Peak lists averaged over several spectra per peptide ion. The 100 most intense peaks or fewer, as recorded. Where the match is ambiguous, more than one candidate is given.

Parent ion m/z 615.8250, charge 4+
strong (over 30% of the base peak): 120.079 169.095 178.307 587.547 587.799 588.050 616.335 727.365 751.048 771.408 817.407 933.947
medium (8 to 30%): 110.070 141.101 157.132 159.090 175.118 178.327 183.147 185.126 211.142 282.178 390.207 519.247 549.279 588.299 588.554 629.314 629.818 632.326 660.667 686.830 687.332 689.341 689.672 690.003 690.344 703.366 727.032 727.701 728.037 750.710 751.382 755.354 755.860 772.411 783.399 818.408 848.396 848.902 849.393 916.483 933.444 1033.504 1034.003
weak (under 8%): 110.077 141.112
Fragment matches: y1+ (175.12), y3+ (390.21), y4+ (519.25), y5+ (632.33), y6+ (703.37), y7+ (817.41), y8+ (916.48), y11++ (629.31), y12++ (686.83), y13++ (755.35), y14++ (848.40), y16++ (933.44), y18++ (1033.50), y18+++ (689.34), y19+++ (727.03), y20+++ (750.71), y21++++ (587.55), b2+ (211.14), b3+ (282.18), a2+ (183.15), internal-PA-CO (141.10), internal-AL-CO (157.13), internal-PA (169.10), internal-AL (185.13), H immonium (110.07), F immonium (120.08), W immonium (159.09), y21++++ M+1 (587.80), y21++++ M+2 (588.05), y21++++ M+3 (588.30), y11++ M+1 (629.82), y12++ M+1 (687.33), y18+++ M+1 (689.67), y18+++ M+2 (690.00), y18+++ M+3 (690.34), y19+++ M+1 (727.37), y19+++ M+2 (727.70), y19+++ M+3 (728.04), y20+++ M+1 (751.05), y20+++ M+2 (751.38), y13++ M+1 (755.86), y7+ M+1 (818.41), y14++ M+1 (848.90), y14++ M+2 (849.39), y16++ M+1 (933.95), y18++ M+1 (1034.00)
Proposed sequence: LPALSLGLWHN(deam)FGHVNALESQR [high]
Modifications: deamidation on N11
Formula: C112H170N32O31
Calculated mass: 2459.2710 Da
Bonds covered: 16 of 21
Source protein: L-glyceraldehyde 3-phosphate reductase (gpr, Q46851)
Position in protein: 25-46
Protein's organism: Escherichia coli
Order not fixed by the main ion series: S5-L6, G7-L8, F12-H14, S20-Q21

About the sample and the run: Derived from Escherichia coli. Precursors were fragmented using HCD.